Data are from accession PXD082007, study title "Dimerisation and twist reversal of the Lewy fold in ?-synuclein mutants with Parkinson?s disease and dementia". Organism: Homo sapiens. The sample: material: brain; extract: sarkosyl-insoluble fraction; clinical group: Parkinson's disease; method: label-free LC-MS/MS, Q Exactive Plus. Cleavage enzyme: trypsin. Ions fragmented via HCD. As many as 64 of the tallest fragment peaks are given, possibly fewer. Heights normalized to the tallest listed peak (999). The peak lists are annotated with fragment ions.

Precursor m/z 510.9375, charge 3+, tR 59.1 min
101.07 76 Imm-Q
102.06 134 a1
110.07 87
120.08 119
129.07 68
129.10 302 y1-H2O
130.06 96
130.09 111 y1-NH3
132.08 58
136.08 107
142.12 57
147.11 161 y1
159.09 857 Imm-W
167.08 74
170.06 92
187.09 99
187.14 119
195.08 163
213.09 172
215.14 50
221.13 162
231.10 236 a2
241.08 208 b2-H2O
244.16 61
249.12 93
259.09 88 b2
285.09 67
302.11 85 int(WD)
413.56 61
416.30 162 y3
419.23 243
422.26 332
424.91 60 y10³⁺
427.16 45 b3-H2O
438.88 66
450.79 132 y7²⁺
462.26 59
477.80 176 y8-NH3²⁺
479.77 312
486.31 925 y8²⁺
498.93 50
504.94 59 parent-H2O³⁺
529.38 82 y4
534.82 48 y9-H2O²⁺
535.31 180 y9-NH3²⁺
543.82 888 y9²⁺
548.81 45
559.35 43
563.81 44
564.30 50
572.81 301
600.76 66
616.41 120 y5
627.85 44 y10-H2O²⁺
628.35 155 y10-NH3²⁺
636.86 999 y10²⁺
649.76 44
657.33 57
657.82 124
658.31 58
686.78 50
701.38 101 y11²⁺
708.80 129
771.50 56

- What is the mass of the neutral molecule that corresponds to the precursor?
  (m/z − 1.00728) × 3 = 1529.791 Da.

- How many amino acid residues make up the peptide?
  Residue count: 12.

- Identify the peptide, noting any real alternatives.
  1. EEWDARQSIIRK (0.99)